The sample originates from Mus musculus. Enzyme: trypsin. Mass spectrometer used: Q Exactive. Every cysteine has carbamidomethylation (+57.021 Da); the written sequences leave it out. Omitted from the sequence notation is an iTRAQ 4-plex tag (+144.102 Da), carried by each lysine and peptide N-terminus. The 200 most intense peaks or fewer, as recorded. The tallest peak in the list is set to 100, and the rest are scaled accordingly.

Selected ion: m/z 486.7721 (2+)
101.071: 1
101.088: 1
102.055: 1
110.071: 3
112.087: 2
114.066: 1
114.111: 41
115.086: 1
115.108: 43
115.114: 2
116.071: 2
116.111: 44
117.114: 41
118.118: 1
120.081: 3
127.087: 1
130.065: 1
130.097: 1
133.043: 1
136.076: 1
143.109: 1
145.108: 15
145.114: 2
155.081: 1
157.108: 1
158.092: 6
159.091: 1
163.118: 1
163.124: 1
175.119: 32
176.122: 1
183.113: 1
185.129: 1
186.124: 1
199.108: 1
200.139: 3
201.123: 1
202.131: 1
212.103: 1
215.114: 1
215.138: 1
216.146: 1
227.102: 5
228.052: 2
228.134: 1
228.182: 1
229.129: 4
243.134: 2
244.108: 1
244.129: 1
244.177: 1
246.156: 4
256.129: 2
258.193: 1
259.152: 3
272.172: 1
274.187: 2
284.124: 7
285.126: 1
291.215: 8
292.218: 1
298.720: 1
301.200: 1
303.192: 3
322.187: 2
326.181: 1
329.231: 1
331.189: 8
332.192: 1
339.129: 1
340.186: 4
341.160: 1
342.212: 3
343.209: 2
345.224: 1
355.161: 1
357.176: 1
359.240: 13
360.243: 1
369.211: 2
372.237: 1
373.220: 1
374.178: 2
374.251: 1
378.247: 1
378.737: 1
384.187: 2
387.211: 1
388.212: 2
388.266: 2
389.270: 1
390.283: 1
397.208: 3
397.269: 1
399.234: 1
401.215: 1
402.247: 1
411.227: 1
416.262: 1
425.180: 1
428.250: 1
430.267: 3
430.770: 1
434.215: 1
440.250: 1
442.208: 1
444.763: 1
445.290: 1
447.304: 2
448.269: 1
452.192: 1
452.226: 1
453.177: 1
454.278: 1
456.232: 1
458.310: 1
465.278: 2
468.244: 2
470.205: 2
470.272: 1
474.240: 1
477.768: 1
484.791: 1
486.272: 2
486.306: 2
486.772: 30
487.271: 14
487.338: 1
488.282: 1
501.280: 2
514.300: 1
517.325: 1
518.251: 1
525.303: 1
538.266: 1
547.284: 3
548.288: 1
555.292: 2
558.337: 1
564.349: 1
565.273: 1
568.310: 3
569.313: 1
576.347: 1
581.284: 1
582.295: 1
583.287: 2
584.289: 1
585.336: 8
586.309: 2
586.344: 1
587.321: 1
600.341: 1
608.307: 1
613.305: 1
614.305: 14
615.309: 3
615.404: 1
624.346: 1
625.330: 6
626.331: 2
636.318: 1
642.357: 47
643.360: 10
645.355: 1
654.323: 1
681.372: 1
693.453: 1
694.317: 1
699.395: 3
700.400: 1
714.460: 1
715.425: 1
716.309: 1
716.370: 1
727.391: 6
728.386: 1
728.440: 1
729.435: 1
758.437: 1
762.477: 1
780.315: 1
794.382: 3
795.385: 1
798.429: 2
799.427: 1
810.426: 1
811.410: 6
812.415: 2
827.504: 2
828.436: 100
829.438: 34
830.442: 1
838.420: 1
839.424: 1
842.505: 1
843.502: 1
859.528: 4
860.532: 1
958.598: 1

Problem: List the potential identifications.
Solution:
  WGPELAR (0.95)

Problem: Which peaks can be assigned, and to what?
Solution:
175.12  y1+
246.16  y2+
359.24  y3+
585.34  y5+
642.36  y6+
331.19  b1+
388.21  b2+
614.31  b4+
727.39  b5+
798.43  b6+
157.11  y1-H2O+
158.09  y1-NH3+
229.13  y2-NH3+
342.21  y3-NH3+
470.27  y4-H2O+
568.31  y5-NH3+
624.35  y6-H2O+
625.33  y6-NH3+
303.19  a1+
586.31  a4+
699.40  a5+
477.77  p-H2O++
486.77  p++
284.12  int(GPE)
340.19  int(PEL)
397.21  int(GPEL)
411.23  int(PELA)
102.06  immonium E
112.09  immonium R-NH3
159.09  immonium W
145.11  tag ion
114.11  reporter ion
115.11  reporter ion
115.11  reporter ion
116.11  reporter ion
117.11  reporter ion
118.12  reporter ion 13C
176.12  y1+ 13C
285.13  int(GPE) 13C
332.19  b1+ 13C
360.24  y3+ 13C
487.27  p++ 13C
569.31  y5-NH3+ 13C
586.34  y5+ 13C
615.31  b4+ 13C
626.33  y6-NH3+ 13C
643.36  y6+ 13C
700.40  a5+ 13C
799.43  b6+ 13C

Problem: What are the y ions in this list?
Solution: y1, y2, y3, y5 and y6.

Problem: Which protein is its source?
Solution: Lactadherin (Mfge8, P21956), residues 179 to 185; it is shared, with other genes numbering 1.

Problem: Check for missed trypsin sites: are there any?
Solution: There are none.

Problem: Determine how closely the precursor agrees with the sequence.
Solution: The error is -1.4 ppm relative to the theoretical m/z of 486.7728.